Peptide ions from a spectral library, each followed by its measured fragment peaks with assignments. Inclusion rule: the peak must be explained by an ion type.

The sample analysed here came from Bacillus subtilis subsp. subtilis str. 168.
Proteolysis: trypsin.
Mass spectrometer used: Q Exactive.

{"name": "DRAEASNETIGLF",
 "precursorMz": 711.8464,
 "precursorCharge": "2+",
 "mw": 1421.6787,
 "ions": [
  {"x": 102.056, "y": 44, "ann": "imm E"},
  {"x": 120.082, "y": 254, "ann": "imm F"},
  {"x": 143.119, "y": 411, "ann": "IG-28 internal"},
  {"x": 166.087, "y": 464, "ann": "y1"},
  {"x": 171.114, "y": 294, "ann": "IG internal"},
  {"x": 187.145, "y": 55, "ann": "TI-28 internal"},
  {"x": 215.140, "y": 68, "ann": "TI internal"},
  {"x": 244.096, "y": 27, "ann": "NE internal"},
  {"x": 255.109, "y": 13, "ann": "b2-17"},
  {"x": 272.133, "y": 16, "ann": "b2"},
  {"x": 272.162, "y": 36, "ann": "TIG internal"},
  {"x": 279.172, "y": 153, "ann": "y2"},
  {"x": 284.198, "y": 31, "ann": "IGL internal"},
  {"x": 336.194, "y": 38, "ann": "y3"},
  {"x": 363.664, "y": 25, "ann": "b7-18^2+"},
  {"x": 428.184, "y": 12, "ann": "b8-18^2+"},
  {"x": 428.682, "y": 15, "ann": "b8-17^2+"},
  {"x": 449.278, "y": 21, "ann": "y4"},
  {"x": 472.218, "y": 77, "ann": "b4"},
  {"x": 535.255, "y": 66, "ann": "b10-18^2+"},
  {"x": 543.256, "y": 101, "ann": "b5"},
  {"x": 563.762, "y": 55, "ann": "b11-18^2+"},
  {"x": 564.256, "y": 21, "ann": "b11-17^2+"},
  {"x": 630.288, "y": 37, "ann": "b6"},
  {"x": 744.332, "y": 97, "ann": "b7"},
  {"x": 845.374, "y": 39, "ann": "a8"},
  {"x": 873.374, "y": 352, "ann": "b8"},
  {"x": 946.426, "y": 50, "ann": "a9"},
  {"x": 956.410, "y": 504, "ann": "b9-18"},
  {"x": 974.423, "y": 579, "ann": "b9"},
  {"x": 1059.515, "y": 254, "ann": "a10"},
  {"x": 1087.508, "y": 237, "ann": "b10"},
  {"x": 1116.528, "y": 53, "ann": "a11"},
  {"x": 1127.500, "y": 25, "ann": "b11-17"},
  {"x": 1144.528, "y": 1000, "ann": "b11"},
  {"x": 1257.613, "y": 50, "ann": "b12"}
]}
Reliability: 0.99

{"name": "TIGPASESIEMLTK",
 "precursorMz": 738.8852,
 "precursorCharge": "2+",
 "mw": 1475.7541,
 "ions": [
  {"x": 127.087, "y": 223, "ann": "GP-28 internal"},
  {"x": 129.102, "y": 231, "ann": "y1-18"},
  {"x": 130.087, "y": 169, "ann": "y1-17"},
  {"x": 141.103, "y": 47, "ann": "PA-28 internal"},
  {"x": 147.113, "y": 264, "ann": "y1"},
  {"x": 155.081, "y": 265, "ann": "GP internal"},
  {"x": 159.078, "y": 41, "ann": "AS internal"},
  {"x": 169.097, "y": 101, "ann": "PA internal"},
  {"x": 187.144, "y": 1000, "ann": "a2"},
  {"x": 201.123, "y": 63, "ann": "SI internal"},
  {"x": 215.139, "y": 102, "ann": "b2"},
  {"x": 226.119, "y": 124, "ann": "GPA internal"},
  {"x": 230.149, "y": 58, "ann": "y2-18"},
  {"x": 248.161, "y": 94, "ann": "y2"},
  {"x": 254.147, "y": 35, "ann": "b3-18"},
  {"x": 492.286, "y": 46, "ann": "y4"},
  {"x": 603.310, "y": 62, "ann": "y11^2+"},
  {"x": 621.330, "y": 87, "ann": "y5"},
  {"x": 821.444, "y": 135, "ann": "y7"},
  {"x": 950.477, "y": 107, "ann": "y8"},
  {"x": 1037.523, "y": 312, "ann": "y9"},
  {"x": 1108.550, "y": 109, "ann": "y10"},
  {"x": 1262.632, "y": 233, "ann": "y12"}
]}
Reliability: 0.99